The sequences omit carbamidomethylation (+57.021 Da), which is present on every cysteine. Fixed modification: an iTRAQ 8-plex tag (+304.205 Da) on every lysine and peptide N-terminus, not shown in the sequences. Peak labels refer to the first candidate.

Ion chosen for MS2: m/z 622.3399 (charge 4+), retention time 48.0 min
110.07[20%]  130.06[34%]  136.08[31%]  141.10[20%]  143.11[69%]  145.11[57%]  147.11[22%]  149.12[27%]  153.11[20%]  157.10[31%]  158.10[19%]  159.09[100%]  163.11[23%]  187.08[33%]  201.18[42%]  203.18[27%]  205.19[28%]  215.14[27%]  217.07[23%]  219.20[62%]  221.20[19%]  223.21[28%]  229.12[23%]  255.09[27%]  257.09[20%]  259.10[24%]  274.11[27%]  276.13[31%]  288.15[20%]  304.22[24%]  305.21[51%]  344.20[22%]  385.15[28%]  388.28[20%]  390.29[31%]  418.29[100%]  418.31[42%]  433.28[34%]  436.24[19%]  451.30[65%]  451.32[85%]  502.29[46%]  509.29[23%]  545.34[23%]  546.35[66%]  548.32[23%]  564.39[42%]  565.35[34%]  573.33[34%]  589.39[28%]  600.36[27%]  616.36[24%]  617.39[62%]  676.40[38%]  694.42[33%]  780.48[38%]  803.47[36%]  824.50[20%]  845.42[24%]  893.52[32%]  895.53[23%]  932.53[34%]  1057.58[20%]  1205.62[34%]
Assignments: 159.09: immonium W | 274.11: internal SEG | 305.21: intact tag | 390.29: a1 | 451.32: y1 | 502.29: y6-H2O++ | 546.35: b2 | 565.35: y2 | 589.39: a3 | 600.36: b3-NH3 | 617.39: b3 | 676.40: y3-NH3 | 803.47: b4 | 893.52: y5 | 932.53: b5 | 1205.62: b8
Rank 1: LQAWESEGLFQISQNK (almost certain, 99%)
Mass error: -4.9 ppm
Share of listed intensity explained: 33%
Protein: UDP-N-acetylglucosamine pyrophosphorylase 1 (UAP1, A0ABI7X729)
Measured neutral mass: 2485.330 Da
Residues the ladder does not order: L1-Q2, S6-G8, L9-Q11, I12-Q14

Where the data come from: The origin of the sample is Felis catus. Sample details: time: 7 days post-infection. Digestion enzyme: trypsin. Instrument used: TripleTOF 5600.